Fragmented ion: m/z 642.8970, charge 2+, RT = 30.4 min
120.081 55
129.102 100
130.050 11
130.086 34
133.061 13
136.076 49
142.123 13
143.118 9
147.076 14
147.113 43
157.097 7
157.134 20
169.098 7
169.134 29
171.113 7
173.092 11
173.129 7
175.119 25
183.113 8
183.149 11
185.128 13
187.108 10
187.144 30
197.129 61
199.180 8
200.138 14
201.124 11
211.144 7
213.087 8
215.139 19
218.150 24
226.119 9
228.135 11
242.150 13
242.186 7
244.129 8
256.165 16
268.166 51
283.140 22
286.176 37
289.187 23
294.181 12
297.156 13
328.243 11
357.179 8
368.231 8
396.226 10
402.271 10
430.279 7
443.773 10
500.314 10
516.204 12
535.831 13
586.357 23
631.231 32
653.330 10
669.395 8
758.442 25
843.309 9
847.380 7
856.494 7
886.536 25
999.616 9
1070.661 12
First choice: ITALKDQLLAAK [confident]
Mods: none
Chemical formula: C58H105N15O17
Theoretical neutral mass: 1283.7813 Da
Precursor error: -1.4 ppm
Intensity explained: 58%
Backbone bonds with an ion: 9 of 11
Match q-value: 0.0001
Neutral mass: 1283.779 Da
Order not fixed by the main ion series: D6-L8
Labelled peaks: 147.113 [y1], 218.150 [y2], 289.187 [y3], 402.271 [y4], 758.442 [y7], 886.536 [y8], 443.773 [y8++], 999.616 [y9], 500.314 [y9++], 1070.661 [y10], 535.831 [y10++], 586.357 [y11++], 215.139 [b2], 286.176 [b3], 129.102 [y1-H2O], 130.086 [y1-NH3], 200.138 [y2-H2O], 201.124 [y2-NH3], 197.129 [b2-H2O], 268.166 [b3-H2O], 187.144 [a2], 157.134 [int(AL-CO)], 173.092 [int(TA)], 185.128 [int(AL)], 242.150 [int(QL)], 242.186 [int(LK)], 244.129 [int(KD)], 256.165 [int(LAA)], 357.179 [int(DQL)]

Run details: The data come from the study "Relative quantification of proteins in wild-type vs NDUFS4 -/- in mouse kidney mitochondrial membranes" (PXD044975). Species sampled: Mus musculus. Sample details: material: kidney mitochondrial membranes; genotype: Ndufs4 knockout (-/-); health: Leigh syndrome model; time: age 4-5 weeks. Digestion: trypsin. How were the spectra acquired? On Q Exactive HF, using HCD.